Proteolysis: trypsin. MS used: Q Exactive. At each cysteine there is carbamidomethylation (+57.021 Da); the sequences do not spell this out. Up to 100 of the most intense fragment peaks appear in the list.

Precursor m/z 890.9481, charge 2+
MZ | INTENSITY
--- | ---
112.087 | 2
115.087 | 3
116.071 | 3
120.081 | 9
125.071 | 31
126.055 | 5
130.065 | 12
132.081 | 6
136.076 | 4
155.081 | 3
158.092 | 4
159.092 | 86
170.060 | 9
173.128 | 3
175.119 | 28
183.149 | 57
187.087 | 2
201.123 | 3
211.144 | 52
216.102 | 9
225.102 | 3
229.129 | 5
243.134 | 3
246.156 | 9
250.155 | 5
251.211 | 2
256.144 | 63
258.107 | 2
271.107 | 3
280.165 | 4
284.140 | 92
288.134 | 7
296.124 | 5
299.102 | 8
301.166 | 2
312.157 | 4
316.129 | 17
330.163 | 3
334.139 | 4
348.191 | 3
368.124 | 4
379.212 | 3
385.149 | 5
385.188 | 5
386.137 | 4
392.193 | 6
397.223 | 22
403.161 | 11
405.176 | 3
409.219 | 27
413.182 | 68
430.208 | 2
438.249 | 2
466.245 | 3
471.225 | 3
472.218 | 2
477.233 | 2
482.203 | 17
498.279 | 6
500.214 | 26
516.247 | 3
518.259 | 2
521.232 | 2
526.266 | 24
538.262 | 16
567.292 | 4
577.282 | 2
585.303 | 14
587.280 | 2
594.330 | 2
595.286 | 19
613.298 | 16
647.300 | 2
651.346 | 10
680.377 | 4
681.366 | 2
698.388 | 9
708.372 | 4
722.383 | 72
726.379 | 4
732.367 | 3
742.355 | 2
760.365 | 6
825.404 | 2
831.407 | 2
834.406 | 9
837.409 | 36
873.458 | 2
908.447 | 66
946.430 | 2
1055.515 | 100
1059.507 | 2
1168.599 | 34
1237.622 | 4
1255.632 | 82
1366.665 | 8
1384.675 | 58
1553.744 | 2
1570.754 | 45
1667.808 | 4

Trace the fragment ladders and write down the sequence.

The neutral mass of the precursor (m/z 890.9481, 2+) is 1779.882 Da.

Reading the y ions from the C-terminus, with water plus a proton (19.018) as the start:
y1 175.119: +156.101 = R
y2 246.156: +71.037 = A
y3 409.219: +163.063 = Y
y4 538.262: +129.043 = E
y5 651.346: +113.084 = L/I
y6 722.383: +71.037 = A
y7 837.409: +115.026 = D
y8 908.447: +71.038 = A
y9 1055.515: +147.068 = F
y10 1168.599: +113.084 = L/I
y11 1255.632: +87.033 = S
y12 1384.675: +129.043 = E
y13 1570.754: +186.079 = W
y14 1667.808: +97.054 = P
Remaining mass between the last y ion and MH+: 113.08 = L/I

We read the b series from the N-terminus, starting from a proton (1.007):
b2 211.144: +210.137 = a mass that would fit L/I + P
b3 397.223: +186.079 = W
b4 526.266: +129.043 = E
b5 613.298: +87.032 = S
b6 726.379: +113.081 = L/I
b7 873.458: +147.079 = F
b9 1059.507: +186.049 = a mass that would fit A + D, or E + G

Result: LPWESLFADAIEYAR, 1779.883 Da (calculated). Caveat: nothing in these steps tells L from I.

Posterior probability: 0.99
Fragment annotation: 112.087: immonium R-NH3, 120.081: immonium F, 136.076: immonium Y, 158.092: y1-NH3, 159.092: immonium W, 173.128: internal SL-CO, 175.119: y1, 183.149: a2, 201.123: internal SL, 211.144: b2, 229.129: y2-NH3, 243.134: internal IE, 246.156: y2, 256.144: internal PW-CO, 258.107: internal ADA, 284.140: internal PW, 288.134: internal WE-CO, 312.157: internal ESL-H2O, 316.129: internal WE, 330.163: internal ESL, 334.139: internal FAD, 348.191: internal SLF, 379.212: b3-H2O, 385.149: internal WES-H2O, 392.193: y3-NH3, 397.223: b3, 403.161: internal WES, 405.176: internal FADA, 409.219: y3, 413.182: internal PWE, 477.233: internal ESLF, 500.214: internal PWES, 516.247: internal WESL, 521.232: y4-NH3, 526.266: b4, 538.262: y4, 585.303: a5, 595.286: b5-H2O, 613.298: b5, 651.346: y5, 698.388: a6, 708.372: b6-H2O, 722.383: y6, 726.379: b6, 760.365: internal PWESLF, 825.404: y14-H2O(2+), 834.406: y14(2+), 837.409: y7, 873.458: b7, 908.447: y8, 1055.515: y9, 1059.507: b9, 1168.599: y10, 1237.622: y11-H2O, 1255.632: y11, 1366.665: y12-H2O, 1384.675: y12, 1570.754: y13, 1667.808: y14